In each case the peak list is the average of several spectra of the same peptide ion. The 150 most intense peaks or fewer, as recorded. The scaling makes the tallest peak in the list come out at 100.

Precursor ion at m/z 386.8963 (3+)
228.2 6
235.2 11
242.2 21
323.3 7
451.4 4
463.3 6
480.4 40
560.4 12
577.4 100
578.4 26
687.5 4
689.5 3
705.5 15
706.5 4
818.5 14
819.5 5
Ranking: {"IQVLQPPHAR": "99%"}
Molecular formula: C52H87N17O13; Theoretical neutral mass: 1157.6669 Da; Matched intensity: 92%; Backbone bonds with an ion: 5 of 9
Peak assignments:
  480.4 y4
  577.4 y5 +P
  705.5 y6 +Q
  818.5 y7 +L
  242.2 b2 +IQ
  228.2 y2-H2O
  463.3 y4-NH3
  560.4 y5-NH3
  323.3 b3-H2O
  578.4 y5 M+1
  706.5 y6 M+1
  819.5 y7 M+1

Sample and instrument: The sample analysed here came from Zea mays. The method of fragmentation was HCD. Fragment masses are of low resolution, good to about 0.5 m/z.